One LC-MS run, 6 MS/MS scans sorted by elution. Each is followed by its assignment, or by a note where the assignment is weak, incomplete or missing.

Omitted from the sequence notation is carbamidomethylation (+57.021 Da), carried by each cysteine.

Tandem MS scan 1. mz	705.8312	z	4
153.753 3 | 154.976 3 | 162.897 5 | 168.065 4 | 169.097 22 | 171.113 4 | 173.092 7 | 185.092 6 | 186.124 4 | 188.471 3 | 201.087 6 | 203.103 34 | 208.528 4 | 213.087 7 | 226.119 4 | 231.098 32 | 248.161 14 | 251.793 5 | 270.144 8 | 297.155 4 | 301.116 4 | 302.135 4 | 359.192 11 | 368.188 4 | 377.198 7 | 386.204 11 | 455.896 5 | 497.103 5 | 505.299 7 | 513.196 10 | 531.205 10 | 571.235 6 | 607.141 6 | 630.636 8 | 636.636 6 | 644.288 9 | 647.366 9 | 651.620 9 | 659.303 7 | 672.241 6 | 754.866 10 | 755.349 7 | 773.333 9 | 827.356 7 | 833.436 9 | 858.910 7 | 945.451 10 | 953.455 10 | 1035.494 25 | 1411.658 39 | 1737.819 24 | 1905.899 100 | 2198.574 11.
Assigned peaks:
248.161 → y2 +TK
377.198 → y3 +E
505.299 → y4 +K
647.366 → y6 +AA
833.436 → y8 +GE
1035.494 → y10 +SD
1737.819 → y17
1905.899 → y19 +PA
953.455 → y19^2+
231.098 → b2 +TE
302.135 → b3 +A
531.205 → b6 +GDG
644.288 → b7 +I
773.333 → b8 +E
359.192 → y3-H2O
213.087 → b2-H2O
513.196 → b6-H2O
203.103 → a2
169.097 → internal-AP
171.113 → internal-GI
173.092 → internal-AT
201.087 → internal-EA
270.144 → internal-PAT
301.116 → internal-AGDG
571.235 → internal-PATEGD
Top hit: TEAGDGIEAAPATEGDATKSDGEAAKETK 90%
Calculated mass: 2819.2945 Da
Precursor mass error: +0.4 ppm
Matched intensity: 65%
Measured neutral mass: 2819.296 Da

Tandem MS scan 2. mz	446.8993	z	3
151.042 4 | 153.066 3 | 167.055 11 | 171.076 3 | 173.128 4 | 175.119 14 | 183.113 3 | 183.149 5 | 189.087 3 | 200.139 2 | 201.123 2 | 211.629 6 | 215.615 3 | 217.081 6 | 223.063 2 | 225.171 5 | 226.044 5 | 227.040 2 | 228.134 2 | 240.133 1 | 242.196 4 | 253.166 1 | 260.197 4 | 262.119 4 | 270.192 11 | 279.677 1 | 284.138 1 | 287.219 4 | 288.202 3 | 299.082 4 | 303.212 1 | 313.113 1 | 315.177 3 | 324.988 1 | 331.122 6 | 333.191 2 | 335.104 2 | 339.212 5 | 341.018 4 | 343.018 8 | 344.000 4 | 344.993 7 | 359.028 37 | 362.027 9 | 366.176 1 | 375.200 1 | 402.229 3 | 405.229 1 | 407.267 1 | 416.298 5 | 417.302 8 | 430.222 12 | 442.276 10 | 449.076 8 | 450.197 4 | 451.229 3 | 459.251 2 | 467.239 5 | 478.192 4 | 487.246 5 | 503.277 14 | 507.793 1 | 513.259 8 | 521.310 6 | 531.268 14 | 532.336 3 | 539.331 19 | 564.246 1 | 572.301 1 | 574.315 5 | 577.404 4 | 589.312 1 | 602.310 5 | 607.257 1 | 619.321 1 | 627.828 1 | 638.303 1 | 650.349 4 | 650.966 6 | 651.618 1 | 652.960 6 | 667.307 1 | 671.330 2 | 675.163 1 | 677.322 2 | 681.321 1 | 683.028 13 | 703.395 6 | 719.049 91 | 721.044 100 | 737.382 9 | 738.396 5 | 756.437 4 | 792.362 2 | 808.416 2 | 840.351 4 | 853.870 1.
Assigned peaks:
260.197 → y2 +IK
407.267 → y3 +F
521.310 → y4 +N
650.349 → y5 +E
737.382 → y6 +S
808.416 → y7 +A
270.192 → b2 +RL
430.222 → b3 +C
215.615 → b3^2+
531.268 → b4 +T
602.310 → b5 +A
253.166 → b2-NH3
513.259 → b4-H2O
671.330 → b6-H2O
242.196 → a2
402.229 → a3
503.277 → a4
574.315 → a5
Top hit: RLCTASENFIK 90%
Calculated mass: 1337.6762 Da
Precursor mass error: -0.1 ppm
Matched intensity: 17%
Measured neutral mass: 1337.676 Da

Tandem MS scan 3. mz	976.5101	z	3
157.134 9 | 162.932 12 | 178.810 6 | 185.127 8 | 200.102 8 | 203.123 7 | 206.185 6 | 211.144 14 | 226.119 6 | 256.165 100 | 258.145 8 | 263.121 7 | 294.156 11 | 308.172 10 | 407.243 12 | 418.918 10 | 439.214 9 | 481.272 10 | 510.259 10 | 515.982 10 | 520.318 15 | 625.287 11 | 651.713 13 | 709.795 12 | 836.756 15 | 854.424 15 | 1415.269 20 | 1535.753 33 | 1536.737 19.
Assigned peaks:
439.214 → y3 +YEK
510.259 → y4 +A
625.287 → y5 +D
1535.753 → y13
256.165 → b3 +AAL
258.145 → y2-H2O
157.134 → internal-AL-CO
185.127 → internal-AL
211.144 → internal-LP
294.156 → internal-GHV
308.172 → internal-IGH
407.243 → internal-VIGH
Top hit: AALAGGTTMVIGHVLPEKNESLLDAYEK 60%
Measured neutral mass: 2926.508 Da

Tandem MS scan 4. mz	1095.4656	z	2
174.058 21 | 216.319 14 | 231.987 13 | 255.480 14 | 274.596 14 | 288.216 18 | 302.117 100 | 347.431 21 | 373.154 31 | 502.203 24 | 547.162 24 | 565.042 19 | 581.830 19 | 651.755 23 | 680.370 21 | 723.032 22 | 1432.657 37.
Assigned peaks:
680.370 → y6
174.058 → b1 +[Acetyl]-M
302.117 → b2 +Q
373.154 → b3 +A
502.203 → b4 +E
Top hit: [Acetyl]-MQAEEQGDFSTDEFLEGSK 90%
Calculated mass: 2188.9107 Da
Precursor mass error: +2.7 ppm
Matched intensity: 45%
Measured neutral mass: 2188.917 Da

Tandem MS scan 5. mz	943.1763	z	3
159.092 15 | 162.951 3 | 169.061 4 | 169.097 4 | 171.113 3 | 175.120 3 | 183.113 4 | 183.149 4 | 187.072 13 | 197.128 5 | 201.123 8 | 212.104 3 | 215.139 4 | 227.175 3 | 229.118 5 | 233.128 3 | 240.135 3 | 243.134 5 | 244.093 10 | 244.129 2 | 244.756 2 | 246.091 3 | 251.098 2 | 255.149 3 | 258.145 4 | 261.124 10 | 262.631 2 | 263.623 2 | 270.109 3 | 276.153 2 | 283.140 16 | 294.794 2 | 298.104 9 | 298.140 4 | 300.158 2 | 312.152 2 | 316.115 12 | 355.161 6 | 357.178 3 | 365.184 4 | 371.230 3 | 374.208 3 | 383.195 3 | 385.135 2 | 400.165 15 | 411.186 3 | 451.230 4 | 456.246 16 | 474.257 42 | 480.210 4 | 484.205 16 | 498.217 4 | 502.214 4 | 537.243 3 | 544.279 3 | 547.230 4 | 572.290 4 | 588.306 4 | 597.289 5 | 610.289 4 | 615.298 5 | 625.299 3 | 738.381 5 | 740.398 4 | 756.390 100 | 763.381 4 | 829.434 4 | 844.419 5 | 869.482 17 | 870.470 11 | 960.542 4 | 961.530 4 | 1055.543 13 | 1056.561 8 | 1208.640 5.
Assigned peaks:
276.153 → y2 +EK
474.257 → y4 +PT
588.306 → y5 +N
756.390 → y7 +PA
869.482 → y8 +L
1055.543 → y9 +W
187.072 → b2 +EG
316.115 → b3 +E
615.298 → b6 +ISV
258.145 → y2-H2O
456.246 → y4-H2O
229.118 → y4-NH3^2+
738.381 → y7-H2O
169.061 → b2-H2O
298.104 → b3-H2O
411.186 → b4-H2O
498.217 → b5-H2O
597.289 → b6-H2O
169.097 → internal-PA
183.113 → internal-IS-H2O
197.128 → internal-VP
201.123 → internal-IS
212.104 → internal-NP
215.139 → internal-LT
233.128 → internal-PY-CO
243.134 → internal-EI
261.124 → internal-PY
283.140 → internal-PAN
300.158 → internal-GEI
374.208 → internal-PYL
610.289 → internal-PANPTE
159.092 → immonium W
Top hit: EGEISVPYLTSITALVVWLPANPTEK 90%
Calculated mass: 2826.5055 Da
Precursor mass error: +0.6 ppm
Matched intensity: 65%
Measured neutral mass: 2826.507 Da

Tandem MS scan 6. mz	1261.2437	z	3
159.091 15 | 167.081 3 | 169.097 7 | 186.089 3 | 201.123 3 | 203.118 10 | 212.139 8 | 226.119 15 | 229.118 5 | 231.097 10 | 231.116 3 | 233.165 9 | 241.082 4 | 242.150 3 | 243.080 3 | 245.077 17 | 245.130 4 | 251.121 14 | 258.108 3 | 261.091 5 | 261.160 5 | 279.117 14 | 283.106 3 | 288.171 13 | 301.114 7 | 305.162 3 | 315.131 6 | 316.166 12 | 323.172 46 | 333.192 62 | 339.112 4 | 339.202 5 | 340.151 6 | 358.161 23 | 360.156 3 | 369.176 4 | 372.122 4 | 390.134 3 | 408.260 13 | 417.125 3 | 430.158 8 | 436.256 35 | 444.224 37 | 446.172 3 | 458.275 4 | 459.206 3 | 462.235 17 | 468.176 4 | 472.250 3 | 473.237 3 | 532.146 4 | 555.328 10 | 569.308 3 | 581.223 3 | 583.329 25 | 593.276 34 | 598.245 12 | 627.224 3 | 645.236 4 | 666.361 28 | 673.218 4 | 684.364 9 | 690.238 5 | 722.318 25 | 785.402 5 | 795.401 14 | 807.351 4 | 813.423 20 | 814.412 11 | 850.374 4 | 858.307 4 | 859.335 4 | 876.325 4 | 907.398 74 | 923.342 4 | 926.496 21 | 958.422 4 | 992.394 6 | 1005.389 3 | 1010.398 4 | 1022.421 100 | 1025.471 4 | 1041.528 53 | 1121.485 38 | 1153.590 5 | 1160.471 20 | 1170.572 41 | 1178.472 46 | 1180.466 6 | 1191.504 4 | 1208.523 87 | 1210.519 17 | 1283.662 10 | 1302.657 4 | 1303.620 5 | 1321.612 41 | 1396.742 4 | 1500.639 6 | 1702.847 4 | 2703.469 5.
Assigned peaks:
333.192 → y2 +WK
462.235 → y3 +E
593.276 → y4 +M
722.318 → y5 +E
850.374 → y6 +Q
907.398 → y7 +G
1022.421 → y8 +D
1121.485 → y9 +V
1208.523 → y10 +S
1321.612 → y11 +L
279.117 → b2 +FM
923.342 → b8
1178.472 → b11 +SPA
1500.639 → b14 +PPQ
316.166 → y2-NH3
444.224 → y3-H2O
1005.389 → y8-NH3
1191.504 → y10-NH3
1160.471 → b11-H2O
251.121 → a2
169.097 → internal-PA
186.089 → internal-GQ
201.123 → internal-LS
226.119 → internal-PQ
229.118 → internal-LD
231.097 → internal-TE
233.165 → internal-LF-CO
242.150 → internal-QL
243.080 → internal-EM-H2O
245.077 → internal-ED
245.130 → internal-ML
258.108 → internal-QE
261.091 → internal-EM
261.160 → internal-LF
301.114 → internal-DGQ
315.131 → internal-GQE
323.172 → internal-PPQ
339.202 → internal-PQL
340.151 → internal-ELD-H2O
358.161 → internal-ELD
372.122 → internal-EME-H2O
390.134 → internal-EME
417.125 → internal-GEDD
430.158 → internal-DGQE
436.256 → internal-PPQL
446.172 → internal-GQEM
459.206 → internal-TELD
159.091 → immonium W
Top hit: FMLGEDDDSPAPPQLFTELDELLSVDGQEMEWK 90%
Calculated mass: 3780.7063 Da
Precursor mass error: +0.8 ppm
Matched intensity: 66%
Measured neutral mass: 3780.709 Da

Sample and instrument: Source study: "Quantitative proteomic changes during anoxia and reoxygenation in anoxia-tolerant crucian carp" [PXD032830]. The study asks how the proteome of the anoxia-tolerant crucian carp responds to anoxia and reoxygenation. Brain, heart and liver from fish kept in normoxia, five days of anoxia, or five days of anoxia plus one day of reoxygenation (six fish per group) were analysed by label-free proteomics. Recorded for this sample: organism: Carassius carassius. Cleavage enzyme: trypsin. Measurements were performed with Q Exactive as the instrument.